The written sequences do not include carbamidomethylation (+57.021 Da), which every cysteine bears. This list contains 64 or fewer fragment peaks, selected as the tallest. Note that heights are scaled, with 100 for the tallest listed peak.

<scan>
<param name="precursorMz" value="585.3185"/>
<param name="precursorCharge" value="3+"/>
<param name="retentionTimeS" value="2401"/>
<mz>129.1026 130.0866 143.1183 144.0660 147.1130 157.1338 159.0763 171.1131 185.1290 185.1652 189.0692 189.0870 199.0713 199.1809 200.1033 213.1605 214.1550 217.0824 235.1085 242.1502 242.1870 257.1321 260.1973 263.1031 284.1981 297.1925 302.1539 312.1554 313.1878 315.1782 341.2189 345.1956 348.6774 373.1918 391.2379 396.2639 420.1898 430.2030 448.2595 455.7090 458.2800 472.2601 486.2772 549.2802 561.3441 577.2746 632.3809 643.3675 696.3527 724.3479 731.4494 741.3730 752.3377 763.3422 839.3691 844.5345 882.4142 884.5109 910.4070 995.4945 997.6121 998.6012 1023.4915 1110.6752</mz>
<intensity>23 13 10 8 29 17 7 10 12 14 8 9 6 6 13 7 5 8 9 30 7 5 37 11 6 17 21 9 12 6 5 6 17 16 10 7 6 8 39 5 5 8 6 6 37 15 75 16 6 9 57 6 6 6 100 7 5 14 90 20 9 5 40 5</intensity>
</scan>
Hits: {"SARDFFDALVALGMLK": "99%"}
Molecular formula: C80H128N20O22S
Calculated monoisotopic mass: 1752.9233 Da
Mass error: +5.9 ppm
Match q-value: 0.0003
Protein's organism: Nitrospira moscoviensis
Observed mass: 1752.934 Da
Order not shown by the fragments: S1-A2
Ion assignments:
y1 147.11
y2 260.20
y3 391.24
y4 448.26
y5 561.34
y6 632.38
y7 731.45
y8 844.53
b2 159.08
b3 315.18
b4 430.20
b5 577.27
b6 724.35
b7 839.37
b7++ 420.19
b8 910.41
b8++ 455.71
b9 1023.49
y1-H2O 129.10
y1-NH3 130.09
y2-H2O 242.19
a5 549.28
a8 882.41
a9 995.49
internal-VA-CO 143.12
internal-AL-CO 157.13
internal-VA 171.11
internal-AL 185.13
internal-LV-CO 185.17
internal-GM 189.07
internal-LV 213.16
internal-DF-CO 235.11
internal-ALG 242.15
internal-DF 263.10
internal-ALV 284.20
internal-LGM 302.15
internal-VALG 341.22
internal-ALGM 373.19

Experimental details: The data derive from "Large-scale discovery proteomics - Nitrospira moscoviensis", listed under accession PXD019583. This one is from Nitrospira moscoviensis. Recorded for this sample: strain: M-1; genome: NZ_CP011801.1; material: cells; medium: NOB mineral salts medium with nitrite; setting: membrane bioreactor, steady state; extract: membrane protein fraction (DDM solubilised). The digestion used trypsin. Spectra from Q Exactive.